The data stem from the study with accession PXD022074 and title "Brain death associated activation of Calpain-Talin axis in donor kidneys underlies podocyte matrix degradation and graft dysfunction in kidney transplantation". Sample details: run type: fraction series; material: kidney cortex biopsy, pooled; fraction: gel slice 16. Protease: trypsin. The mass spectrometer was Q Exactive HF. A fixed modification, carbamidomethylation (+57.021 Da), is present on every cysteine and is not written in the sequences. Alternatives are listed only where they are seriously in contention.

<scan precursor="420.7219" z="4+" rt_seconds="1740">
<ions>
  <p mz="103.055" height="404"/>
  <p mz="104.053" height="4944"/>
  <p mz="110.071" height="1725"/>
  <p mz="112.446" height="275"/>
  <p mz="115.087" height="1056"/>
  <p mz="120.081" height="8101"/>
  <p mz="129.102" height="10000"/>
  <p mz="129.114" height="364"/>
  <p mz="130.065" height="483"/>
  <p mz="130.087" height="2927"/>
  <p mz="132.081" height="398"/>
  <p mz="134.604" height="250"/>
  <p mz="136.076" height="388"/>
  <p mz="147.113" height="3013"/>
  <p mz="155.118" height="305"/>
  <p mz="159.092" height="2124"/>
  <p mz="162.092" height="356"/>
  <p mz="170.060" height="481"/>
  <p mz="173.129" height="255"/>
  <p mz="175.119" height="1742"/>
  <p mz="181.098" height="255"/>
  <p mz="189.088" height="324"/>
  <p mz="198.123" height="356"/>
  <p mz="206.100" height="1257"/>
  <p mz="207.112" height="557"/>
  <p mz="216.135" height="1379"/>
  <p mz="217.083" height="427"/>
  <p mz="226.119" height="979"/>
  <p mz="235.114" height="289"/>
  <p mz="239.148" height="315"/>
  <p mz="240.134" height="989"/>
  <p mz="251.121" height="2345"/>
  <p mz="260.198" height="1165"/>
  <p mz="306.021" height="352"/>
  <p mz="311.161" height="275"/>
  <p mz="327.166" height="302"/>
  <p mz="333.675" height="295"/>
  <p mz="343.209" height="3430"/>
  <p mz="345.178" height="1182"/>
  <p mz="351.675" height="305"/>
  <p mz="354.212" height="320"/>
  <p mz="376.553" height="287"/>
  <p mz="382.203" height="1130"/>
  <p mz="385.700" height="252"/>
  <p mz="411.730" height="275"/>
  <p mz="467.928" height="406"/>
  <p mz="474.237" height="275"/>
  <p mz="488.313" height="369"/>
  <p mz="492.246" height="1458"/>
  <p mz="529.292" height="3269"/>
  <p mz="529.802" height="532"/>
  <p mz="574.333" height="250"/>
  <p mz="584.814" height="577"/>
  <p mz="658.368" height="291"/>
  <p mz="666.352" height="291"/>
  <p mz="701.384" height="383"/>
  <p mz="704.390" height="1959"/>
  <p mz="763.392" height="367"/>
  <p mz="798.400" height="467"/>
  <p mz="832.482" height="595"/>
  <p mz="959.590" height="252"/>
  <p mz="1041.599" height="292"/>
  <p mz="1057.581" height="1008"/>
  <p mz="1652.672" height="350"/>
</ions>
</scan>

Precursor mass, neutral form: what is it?
1678.858 Da, which is the difference m/z − 1.00728 multiplied by 4.

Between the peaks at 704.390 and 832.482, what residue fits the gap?
Difference 128.092, in line with lysine (K) (residue mass 128.095).

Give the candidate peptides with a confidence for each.
MFSKEPQKSEEVLK
Confidence: very high
Runners-up: -

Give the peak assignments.
y_1 (147.11); y_2 (260.20); y_4 (488.31); y_6 (704.39); y_7 (832.48); y_9 (1057.58); y_9²⁺ (529.29); y_12²⁺ (701.38); y_12³⁺ (467.93); b_12³⁺ (474.24); y_1-H2O (129.10); y_1-NH3 (130.09); y_10-H2O²⁺ (584.81); a_2 (251.12); int SE-CO (189.09); int PQ-CO (198.12); int SK (216.14); int SE (217.08); int PQ (226.12); int SKE-H2O (327.17); int SKE (345.18); int FSKE (492.25); imm(M) (104.05); imm(F) (120.08)

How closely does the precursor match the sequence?
Using the theoretical m/z of 420.7223, one obtains an error of -0.9 ppm.